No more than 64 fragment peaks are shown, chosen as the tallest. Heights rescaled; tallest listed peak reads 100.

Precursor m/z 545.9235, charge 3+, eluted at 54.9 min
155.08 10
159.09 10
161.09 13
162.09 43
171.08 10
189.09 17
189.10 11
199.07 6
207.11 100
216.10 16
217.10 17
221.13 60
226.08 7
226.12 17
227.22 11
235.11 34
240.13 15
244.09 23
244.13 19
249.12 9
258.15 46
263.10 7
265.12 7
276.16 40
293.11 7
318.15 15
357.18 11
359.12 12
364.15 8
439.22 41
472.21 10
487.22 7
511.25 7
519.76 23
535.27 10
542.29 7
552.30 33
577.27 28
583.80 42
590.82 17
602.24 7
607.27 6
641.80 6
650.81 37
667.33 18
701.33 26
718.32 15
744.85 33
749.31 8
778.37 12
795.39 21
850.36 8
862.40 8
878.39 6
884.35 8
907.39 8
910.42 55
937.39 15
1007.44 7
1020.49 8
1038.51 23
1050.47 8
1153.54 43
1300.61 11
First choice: FSTFDKDQDLYEK (99%)
Calculated mass: 1634.7464 Da
Error: +1.4 ppm
Share of listed intensity explained: 74%
Protein match: Microfibril-associated glycoprotein 4-like (mfap4.14, A0A2R8RUH9)
Residues: 171-183
Organism: Danio rerio
Precursor neutral mass: 1634.749 Da
Residues the ladder does not order: E12-K13
Matched peaks:
* 161.09 = internal ST-CO
* 171.08 = internal ST-H2O
* 189.09 = internal ST
* 207.11 = a2
* 216.10 = internal DQ-CO
* 217.10 = b2-H2O
* 221.13 = internal TF-CO
* 235.11 = b2
* 244.09 = internal DQ
* 244.13 = internal DK
* 249.12 = internal TF
* 258.15 = y2-H2O
* 263.10 = internal FD
* 265.12 = internal YE-CO
* 276.16 = y2
* 293.11 = internal YE
* 318.15 = b3-H2O
* 357.18 = internal QDL
* 359.12 = internal DQD
* 364.15 = internal TFD
* 439.22 = y3
* 472.21 = internal DQDL
* 487.22 = internal DKDQ
* 511.25 = y8-NH3^2+
* 519.76 = y8^2+
* 552.30 = y4
* 577.27 = y9^2+
* 641.80 = y10-H2O^2+
* 650.81 = y10^2+
* 667.33 = y5
* 701.33 = y11^2+
* 744.85 = y12^2+
* 778.37 = y6-NH3
* 795.39 = y6
* 910.42 = y7
* 1038.51 = y8
* 1153.54 = y9
* 1300.61 = y10

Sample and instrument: This one is from Danio rerio. The protease used was trypsin. MS/MS fragmentation: HCD.